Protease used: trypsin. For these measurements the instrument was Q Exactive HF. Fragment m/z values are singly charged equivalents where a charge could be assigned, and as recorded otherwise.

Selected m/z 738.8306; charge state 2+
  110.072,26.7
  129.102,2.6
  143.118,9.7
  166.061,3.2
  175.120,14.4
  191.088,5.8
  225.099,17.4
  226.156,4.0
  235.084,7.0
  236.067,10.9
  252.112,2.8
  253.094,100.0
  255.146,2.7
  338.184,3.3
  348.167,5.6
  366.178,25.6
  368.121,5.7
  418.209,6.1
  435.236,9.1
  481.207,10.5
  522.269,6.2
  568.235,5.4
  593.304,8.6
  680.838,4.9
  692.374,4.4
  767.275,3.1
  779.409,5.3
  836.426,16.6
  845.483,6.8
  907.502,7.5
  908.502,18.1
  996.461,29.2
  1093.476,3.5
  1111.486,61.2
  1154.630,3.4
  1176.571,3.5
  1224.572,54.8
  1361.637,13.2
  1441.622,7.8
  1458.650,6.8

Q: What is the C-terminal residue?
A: Arginine, symbol R.

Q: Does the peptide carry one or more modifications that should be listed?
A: Yes, this peptide has carbamidomethylation on C5.

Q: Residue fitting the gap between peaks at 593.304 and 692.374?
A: The gap comes to 99.070. The residue that fits is valine (V), residue mass 99.068.

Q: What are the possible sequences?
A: DHLDC[Carbamidomethyl]GSVASPYR (99%)

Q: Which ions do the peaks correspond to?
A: 253.094 is b2+; 1111.486 is y10+; 1224.572 is y11+; 996.461 is y9+; 110.072 is immonium H; 366.178 is b3+; 225.099 is a2+; 836.426 is y8+; 175.120 is y1+; 1361.637 is y12+; 481.207 is b4+; 435.236 is y3+; 593.304 is y5+; 235.084 is b2-H2O+; 522.269 is y4+; 418.209 is y3-NH3+; 348.167 is b3-H2O+; 779.409 is y7+; 692.374 is y6+; 1093.476 is y10-H2O+; 338.184 is y2+; 767.275 is b7-H2O+

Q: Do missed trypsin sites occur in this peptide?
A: It has none.

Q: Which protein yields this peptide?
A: Urocanate hydratase (hutU, A0ABY3Z790), residues 437 to 449.

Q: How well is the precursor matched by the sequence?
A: m/z (calc) = 738.8304; error = +0.2 ppm.